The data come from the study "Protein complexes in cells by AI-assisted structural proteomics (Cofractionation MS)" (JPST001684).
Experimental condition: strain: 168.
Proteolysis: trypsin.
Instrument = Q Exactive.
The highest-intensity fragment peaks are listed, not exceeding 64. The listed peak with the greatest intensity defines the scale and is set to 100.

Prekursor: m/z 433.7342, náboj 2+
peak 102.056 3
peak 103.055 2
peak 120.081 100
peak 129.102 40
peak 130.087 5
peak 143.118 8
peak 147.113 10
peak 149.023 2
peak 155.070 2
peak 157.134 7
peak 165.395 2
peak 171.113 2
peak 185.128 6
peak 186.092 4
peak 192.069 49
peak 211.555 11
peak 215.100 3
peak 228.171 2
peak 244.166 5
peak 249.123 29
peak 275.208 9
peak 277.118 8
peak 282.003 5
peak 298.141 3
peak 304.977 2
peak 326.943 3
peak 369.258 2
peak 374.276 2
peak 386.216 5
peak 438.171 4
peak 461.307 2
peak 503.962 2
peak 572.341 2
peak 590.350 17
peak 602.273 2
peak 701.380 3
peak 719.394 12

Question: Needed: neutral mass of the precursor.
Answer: 865.454 Da, which is the difference m/z − 1.00728 multiplied by 2.

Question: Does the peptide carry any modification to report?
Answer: No reportable modification.

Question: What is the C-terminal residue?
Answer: That is lysine (K).

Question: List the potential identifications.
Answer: FEESVKK
Probability: 99%
Competing matches: none in contention

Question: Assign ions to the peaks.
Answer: imm. F 120.081, y1-18 129.102, a2 249.123, y5 590.350, y6 719.394, y1 147.113, y2 275.208, b2 277.118, y1-17 130.087, imm. E 102.056, y6-18 701.380, y5-18 572.341, int(VK) 228.171, y4 461.307, y3 374.276

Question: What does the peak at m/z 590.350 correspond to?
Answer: Peak m/z 590.350 -> y5: the last 5 residues (ESVKK), charge 1+.

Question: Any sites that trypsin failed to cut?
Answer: The sequence shows 1: after K6.

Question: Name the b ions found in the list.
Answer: b2.